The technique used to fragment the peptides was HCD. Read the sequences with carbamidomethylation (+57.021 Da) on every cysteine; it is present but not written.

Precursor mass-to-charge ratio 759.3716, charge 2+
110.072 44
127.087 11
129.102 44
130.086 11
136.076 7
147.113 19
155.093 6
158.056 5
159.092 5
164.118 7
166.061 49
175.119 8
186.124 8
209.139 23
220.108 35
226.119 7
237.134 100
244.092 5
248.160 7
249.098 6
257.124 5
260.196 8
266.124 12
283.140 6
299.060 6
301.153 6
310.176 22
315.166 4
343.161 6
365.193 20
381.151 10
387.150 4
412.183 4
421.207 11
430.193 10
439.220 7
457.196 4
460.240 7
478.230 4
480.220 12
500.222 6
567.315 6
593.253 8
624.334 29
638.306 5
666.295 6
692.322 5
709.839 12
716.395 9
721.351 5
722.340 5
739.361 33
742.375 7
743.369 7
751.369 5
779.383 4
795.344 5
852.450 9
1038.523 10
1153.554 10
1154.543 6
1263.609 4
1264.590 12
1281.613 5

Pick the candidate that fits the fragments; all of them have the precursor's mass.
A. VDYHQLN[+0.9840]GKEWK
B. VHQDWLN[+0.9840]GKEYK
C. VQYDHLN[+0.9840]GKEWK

Option B. Number of matched b and y ions: 2 for A, 16 for B and 2 for C.

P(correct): 99%
Annotation:
  110.07 imm H
  129.10 y(1)-H2O
  130.09 y(1)-NH3
  136.08 imm Y
  147.11 y(1)
  159.09 imm W
  186.12 int(GK)
  209.14 a(2)
  237.13 b(2)
  244.09 int(QD)
  266.12 int(HQ)
  301.15 int(N[+0.9840]GK)
  310.18 y(2)
  315.17 int(GKE)
  365.19 b(3)
  381.15 int(HQD)
  421.21 y(3)-H2O
  430.19 int(N[+0.9840]GKE)
  439.22 y(3)
  478.23 int(GKEY)
  480.22 b(4)
  567.32 y(4)
  624.33 y(5)
  638.31 a(5)
  666.30 b(5)
  709.84 y(11)++
  721.35 y(6)-H2O
  722.34 y(6)-NH3
  739.36 y(6)
  779.38 b(6)
  852.45 y(7)
  1038.52 y(8)
  1153.55 y(9)
  1263.61 y(10)-H2O
  1264.59 y(10)-NH3
  1281.61 y(10)